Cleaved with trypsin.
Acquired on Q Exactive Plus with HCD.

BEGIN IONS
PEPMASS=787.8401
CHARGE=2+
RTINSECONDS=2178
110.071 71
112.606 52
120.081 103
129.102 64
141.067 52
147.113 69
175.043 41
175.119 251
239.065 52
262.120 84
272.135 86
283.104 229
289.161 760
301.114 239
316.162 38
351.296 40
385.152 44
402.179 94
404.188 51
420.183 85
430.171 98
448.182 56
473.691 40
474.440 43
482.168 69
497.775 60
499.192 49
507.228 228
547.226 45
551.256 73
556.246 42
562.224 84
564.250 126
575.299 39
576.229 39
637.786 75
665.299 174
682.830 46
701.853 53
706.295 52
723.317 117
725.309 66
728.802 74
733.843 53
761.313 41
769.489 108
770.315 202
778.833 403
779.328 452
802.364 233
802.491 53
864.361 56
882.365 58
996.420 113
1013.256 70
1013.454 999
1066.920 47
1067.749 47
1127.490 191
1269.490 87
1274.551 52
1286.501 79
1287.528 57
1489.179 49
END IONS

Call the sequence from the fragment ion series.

With m/z 787.8401 and charge 2+, the precursor has a neutral mass of 1573.666 Da.

y ladder from the C-terminus, baseline water + proton = 19.018:
y1 175.119: +156.101 = R
y2 289.161: +114.042 = N
y3 404.188: +115.027 = D
y4 551.256: +147.068 = F
y5 665.299: +114.043 = N
y6 802.364: +137.065 = H
y8 1013.454: +211.090 = maybe N + P; order not shown
y9 1127.490: +114.036 = N
Subtract the last y ion from the whole peptide (MH+): 447.18 = unidentified residues

The b-ion series, read from the N-terminus, with a start of 1.007 (one proton):
b ion 301.114: +300.107 = maybe H + Y, or N + W; order not shown
b ion 448.182: +147.068 = F
b ion 562.224: +114.042 = N

Sequence with mass gaps: [gap 300.107]FN[gap 211.090]HNFDNR.

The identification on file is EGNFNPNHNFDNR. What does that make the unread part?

- EGN: calculated 300.107, observed 300.107
- PN: calculated 211.096, observed 211.090
Its calculated mass is 1573.666 Da, and the precursor gives 1573.666.

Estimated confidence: 99%
Assigned peaks: 110.071 -> imm. H, 120.081 -> imm. F, 175.119 -> y1, 262.120 -> NF internal, 272.135 -> y2-NH3, 283.104 -> b3-H2O, 289.161 -> y2, 301.114 -> b3, 404.188 -> y3, 430.171 -> b4-H2O, 448.182 -> b4, 507.228 -> y8^2+, 551.256 -> y4, 562.224 -> b5, 564.250 -> y9^2+, 637.786 -> y10^2+, 665.299 -> y5, 723.317 -> y12^2+, 778.833 -> precursor-H2O^2+, 779.328 -> precursor-NH3^2+, 802.364 -> y6, 996.420 -> y8-NH3, 1013.454 -> y8, 1127.490 -> y9, 1269.490 -> b11-NH3